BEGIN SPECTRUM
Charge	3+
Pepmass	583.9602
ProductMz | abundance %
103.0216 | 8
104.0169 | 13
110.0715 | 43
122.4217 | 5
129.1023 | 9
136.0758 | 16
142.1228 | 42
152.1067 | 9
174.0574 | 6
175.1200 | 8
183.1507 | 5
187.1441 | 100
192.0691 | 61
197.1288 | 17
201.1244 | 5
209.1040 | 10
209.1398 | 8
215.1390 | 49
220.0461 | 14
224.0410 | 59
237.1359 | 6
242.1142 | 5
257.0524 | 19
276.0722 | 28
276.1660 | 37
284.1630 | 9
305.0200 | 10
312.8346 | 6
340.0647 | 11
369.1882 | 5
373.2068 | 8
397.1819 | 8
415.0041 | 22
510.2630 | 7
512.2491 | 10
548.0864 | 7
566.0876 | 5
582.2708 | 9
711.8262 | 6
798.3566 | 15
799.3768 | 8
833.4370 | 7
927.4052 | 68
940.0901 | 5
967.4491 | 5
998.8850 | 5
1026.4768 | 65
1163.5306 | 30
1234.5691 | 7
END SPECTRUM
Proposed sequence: ITISTAHVEYETETR
P(correct): 99%
PTMs: none; Formula: C75H120N20O28; Calculated monoisotopic mass: 1748.8581 Da; Explained intensity: 56%; From protein: Elongation factor Tu (tuf, P33166); Position in protein: 62-76; Organism: Bacillus subtilis
Marked peaks: 187.1441 a2, 927.4052 y7, 1026.4768 y8, 215.1390 b2, 110.0715 imm H, 276.1660 y2, 1163.5306 y9, 197.1288 b2-H2O, 136.0758 imm Y, 798.3566 y6, 209.1040 int(AH), 582.2708 y9^2+, 397.1819 int(STAH), 175.1200 y1, 209.1398 int(HV-CO), 373.2068 int(ISTA), 1234.5691 y10, 237.1359 int(HV), 711.8262 y12^2+, 201.1244 int(IS)

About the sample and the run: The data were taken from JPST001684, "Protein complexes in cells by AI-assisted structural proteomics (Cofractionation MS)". In terms of species, the sample is from Bacillus subtilis subsp. subtilis str. 168. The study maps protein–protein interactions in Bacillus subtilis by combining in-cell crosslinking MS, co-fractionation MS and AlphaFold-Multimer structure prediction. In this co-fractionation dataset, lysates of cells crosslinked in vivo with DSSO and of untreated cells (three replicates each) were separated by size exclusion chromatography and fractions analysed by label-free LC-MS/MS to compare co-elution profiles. Recorded for this sample: strain: 168. Protein digestion was performed with trypsin. Analysis was carried out on Q Exactive.